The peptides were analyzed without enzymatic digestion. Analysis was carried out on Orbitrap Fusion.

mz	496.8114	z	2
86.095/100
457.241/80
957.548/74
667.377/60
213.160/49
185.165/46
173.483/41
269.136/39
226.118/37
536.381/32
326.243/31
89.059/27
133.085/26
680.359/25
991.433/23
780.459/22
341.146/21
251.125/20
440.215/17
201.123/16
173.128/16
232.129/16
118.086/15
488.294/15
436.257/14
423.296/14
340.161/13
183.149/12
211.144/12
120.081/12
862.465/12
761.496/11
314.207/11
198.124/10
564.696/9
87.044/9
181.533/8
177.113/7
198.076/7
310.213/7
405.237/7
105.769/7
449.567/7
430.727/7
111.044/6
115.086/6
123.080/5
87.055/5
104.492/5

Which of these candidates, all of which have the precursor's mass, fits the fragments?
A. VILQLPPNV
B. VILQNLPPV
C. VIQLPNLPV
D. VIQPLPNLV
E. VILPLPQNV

The answer is E.

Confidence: high
Ion assignments:
ion	m/z
y1	118.086
y2	232.129
y4	457.241
y6	667.377
y7	780.459
b2	213.160
b3	326.243
b4	423.296
b5	536.381
b7	761.496
y4-NH3	440.215
a2	185.165
precursor-NH3^2+	488.294
internal LP-CO	183.149
internal PQ-CO	198.124
internal LP	211.144
internal PQ	226.118
internal PQN	340.161
internal PLPQ	436.257
immonium L/I	86.095
immonium N	87.055